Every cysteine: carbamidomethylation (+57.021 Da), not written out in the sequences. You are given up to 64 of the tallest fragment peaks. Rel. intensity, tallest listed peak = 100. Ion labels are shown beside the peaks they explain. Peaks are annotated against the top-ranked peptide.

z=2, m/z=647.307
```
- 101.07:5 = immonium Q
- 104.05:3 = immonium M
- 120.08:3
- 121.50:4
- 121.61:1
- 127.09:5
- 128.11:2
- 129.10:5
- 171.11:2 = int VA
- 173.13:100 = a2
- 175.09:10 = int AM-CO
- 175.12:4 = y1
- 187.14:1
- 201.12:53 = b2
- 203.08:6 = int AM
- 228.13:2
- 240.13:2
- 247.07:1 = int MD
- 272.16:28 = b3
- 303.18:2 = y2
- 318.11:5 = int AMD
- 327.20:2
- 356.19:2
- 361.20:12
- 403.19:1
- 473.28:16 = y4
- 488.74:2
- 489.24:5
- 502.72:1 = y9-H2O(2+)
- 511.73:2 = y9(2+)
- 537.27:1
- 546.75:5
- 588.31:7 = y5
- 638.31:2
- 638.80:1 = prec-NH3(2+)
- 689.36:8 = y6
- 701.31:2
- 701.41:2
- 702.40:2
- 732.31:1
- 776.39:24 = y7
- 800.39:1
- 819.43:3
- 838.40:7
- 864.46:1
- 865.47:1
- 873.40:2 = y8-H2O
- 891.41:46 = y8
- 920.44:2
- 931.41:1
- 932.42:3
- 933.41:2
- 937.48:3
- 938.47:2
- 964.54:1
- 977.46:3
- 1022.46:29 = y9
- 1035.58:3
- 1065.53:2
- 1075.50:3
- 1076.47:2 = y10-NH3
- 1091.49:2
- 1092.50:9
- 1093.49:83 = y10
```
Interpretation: TVAMDSTDGLQR
Certainty: 99%
Modified residues: none; Monoisotopic mass: 1292.6031 Da; Matched intensity: 80%; Bonds covered: 9 of 11; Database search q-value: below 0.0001
Probable second peptide in the scan: LNQVSDVQAYR (2+, m/z 646.83): b2 228.13, b3 356.19, y4 537.27, y7 838.40, y9 1065.53

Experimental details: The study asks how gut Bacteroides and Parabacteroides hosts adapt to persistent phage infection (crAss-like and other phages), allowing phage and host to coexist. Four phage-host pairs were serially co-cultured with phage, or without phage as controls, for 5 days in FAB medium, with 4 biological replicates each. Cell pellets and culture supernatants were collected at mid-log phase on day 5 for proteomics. The enzyme used for digestion was trypsin. Fragment spectra were generated by HCD and measured on Orbitrap Exploris 480.